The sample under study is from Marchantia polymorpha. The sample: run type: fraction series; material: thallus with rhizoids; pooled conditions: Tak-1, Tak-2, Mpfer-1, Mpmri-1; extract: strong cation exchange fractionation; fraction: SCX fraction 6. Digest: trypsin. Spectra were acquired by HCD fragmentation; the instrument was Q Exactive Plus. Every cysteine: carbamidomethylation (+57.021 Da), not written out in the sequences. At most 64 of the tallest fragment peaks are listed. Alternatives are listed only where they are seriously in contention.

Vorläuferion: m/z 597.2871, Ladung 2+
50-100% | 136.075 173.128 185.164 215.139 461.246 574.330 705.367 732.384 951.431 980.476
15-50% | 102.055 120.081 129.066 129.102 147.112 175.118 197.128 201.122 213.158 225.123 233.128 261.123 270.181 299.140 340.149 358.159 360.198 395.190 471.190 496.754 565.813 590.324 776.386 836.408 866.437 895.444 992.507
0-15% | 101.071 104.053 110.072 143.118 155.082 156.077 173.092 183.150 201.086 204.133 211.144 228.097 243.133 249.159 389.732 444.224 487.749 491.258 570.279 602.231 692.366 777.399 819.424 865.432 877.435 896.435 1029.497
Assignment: EIDMMITGQR
Confidence in the match: 99%
Mods: none; Share of listed intensity explained: 35%; Bond coverage: 7 of 9; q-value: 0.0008; Taxon: Marchantia polymorpha; Order not shown by the fragments: E1-I2, G8-Q9
Fragment ions:
215.139 → a2
951.431 → y8
574.330 → y5
705.367 → y6
461.246 → y4
340.149 → b3-18
175.118 → y1
836.408 → y7
471.190 → b4-18
360.198 → y3
102.055 → a1
225.123 → b2-18
358.159 → b3
101.071 → Imm-Q
243.133 → b2
602.231 → b5-18
104.053 → Imm-M